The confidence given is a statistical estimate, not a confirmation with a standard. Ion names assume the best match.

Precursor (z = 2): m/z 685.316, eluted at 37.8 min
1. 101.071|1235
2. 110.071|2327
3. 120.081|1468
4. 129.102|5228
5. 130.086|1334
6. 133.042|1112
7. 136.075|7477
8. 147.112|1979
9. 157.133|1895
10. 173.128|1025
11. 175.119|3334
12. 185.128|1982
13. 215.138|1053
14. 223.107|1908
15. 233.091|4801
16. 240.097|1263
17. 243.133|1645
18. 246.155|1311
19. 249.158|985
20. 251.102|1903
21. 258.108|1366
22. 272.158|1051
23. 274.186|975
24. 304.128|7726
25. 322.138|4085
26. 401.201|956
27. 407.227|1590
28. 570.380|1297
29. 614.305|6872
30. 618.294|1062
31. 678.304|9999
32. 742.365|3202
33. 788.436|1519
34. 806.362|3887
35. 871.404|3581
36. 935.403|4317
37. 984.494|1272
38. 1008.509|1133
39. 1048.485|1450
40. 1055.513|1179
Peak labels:
| m/z | ion |
|---|---|
| 175.12 | y(1) |
| 678.30 | y(5) |
| 806.36 | y(6) |
| 935.40 | y(7) |
| 251.10 | b(2) |
| 322.14 | b(3) |
| 1048.49 | b(9) |
| 614.31 | y(5)-CH4SO |
| 742.37 | y(6)-CH4SO |
| 871.40 | y(7)-CH4SO |
| 984.49 | y(8)-CH4SO |
| 233.09 | b(2)-H2O |
| 304.13 | b(3)-H2O |
| 223.11 | a(2) |
| 157.13 | AL-CO internal |
| 185.13 | AL internal |
| 215.14 | LE-CO internal |
| 240.10 | EQ-H2O internal |
| 243.13 | LE internal |
| 258.11 | EQ internal |
| 272.16 | SAL internal |
| 401.20 | SALE internal |
| 101.07 | imm Q |
| 136.08 | imm Y |
What it could be:
* YSALEQPMQM[+15.9949]R [toss-up, 50%]
* YSALEQPM[+15.9949]QMR [toss-up, 45%]
Measured neutral mass: 1368.617 Da

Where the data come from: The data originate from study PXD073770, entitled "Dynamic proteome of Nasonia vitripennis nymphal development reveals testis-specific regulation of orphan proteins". Sampled organism(s): Nasonia vitripennis. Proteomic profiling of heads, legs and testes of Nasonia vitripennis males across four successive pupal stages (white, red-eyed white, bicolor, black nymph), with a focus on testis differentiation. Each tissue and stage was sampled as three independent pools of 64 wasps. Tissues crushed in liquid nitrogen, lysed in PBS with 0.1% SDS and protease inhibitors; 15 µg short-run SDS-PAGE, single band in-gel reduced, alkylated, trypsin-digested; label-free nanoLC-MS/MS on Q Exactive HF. Enzyme: trypsin. Instrument for these spectra: Q Exactive HF.